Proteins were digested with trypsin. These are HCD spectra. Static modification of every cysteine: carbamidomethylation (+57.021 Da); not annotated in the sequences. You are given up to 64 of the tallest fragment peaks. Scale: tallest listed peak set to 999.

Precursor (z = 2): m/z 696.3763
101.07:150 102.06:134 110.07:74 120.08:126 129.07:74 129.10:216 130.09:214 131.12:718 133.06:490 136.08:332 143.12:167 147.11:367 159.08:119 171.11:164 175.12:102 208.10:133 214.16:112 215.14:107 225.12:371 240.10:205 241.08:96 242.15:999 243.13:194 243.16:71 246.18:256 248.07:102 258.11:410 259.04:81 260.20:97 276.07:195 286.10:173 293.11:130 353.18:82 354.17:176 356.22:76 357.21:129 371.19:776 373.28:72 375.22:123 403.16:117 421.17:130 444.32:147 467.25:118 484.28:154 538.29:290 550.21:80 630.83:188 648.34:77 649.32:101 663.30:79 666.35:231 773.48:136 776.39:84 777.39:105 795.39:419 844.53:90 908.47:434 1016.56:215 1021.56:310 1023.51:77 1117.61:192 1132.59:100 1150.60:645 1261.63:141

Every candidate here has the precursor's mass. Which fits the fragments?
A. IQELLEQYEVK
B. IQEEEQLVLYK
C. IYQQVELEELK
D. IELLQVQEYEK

Best fit: A

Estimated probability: 99%
Peak identities: 242.15 b2; 371.19 b3; 1150.60 y9; 908.47 y7; 795.39 y6; 258.11 internal QE; 225.12 b2-NH3; 147.11 y1; 136.08 immonium Y; 1021.56 y8; 538.29 y4; 246.18 y2; 666.35 y5; 129.10 y1-H2O; 130.09 y1-NH3; 240.10 internal QE-H2O; 243.13 internal EL; 630.83 y10-H2O²⁺; 354.17 b3-NH3; 484.28 b4; 101.07 immonium Q; 1261.63 y10-NH3; 102.06 immonium E; 293.11 internal YE; 421.17 internal EQY; 357.21 y3-H2O; 375.22 y3; 467.25 b4-NH3; 403.16 internal EQY-H2O; 214.16 a2; 215.14 internal EL-CO; 649.32 y5-NH3; 1132.59 y9-H2O; 353.18 b3-H2O; 550.21 internal EQYE; 648.34 y5-H2O; 356.22 internal ELL
Probable co-eluting peptide: DCTGDASEIALLK [z=2] - 260.20 y2; 276.07 b2; 373.28 y3; 444.32 y4; 773.48 y7; 1016.56 y10; 1117.61 y11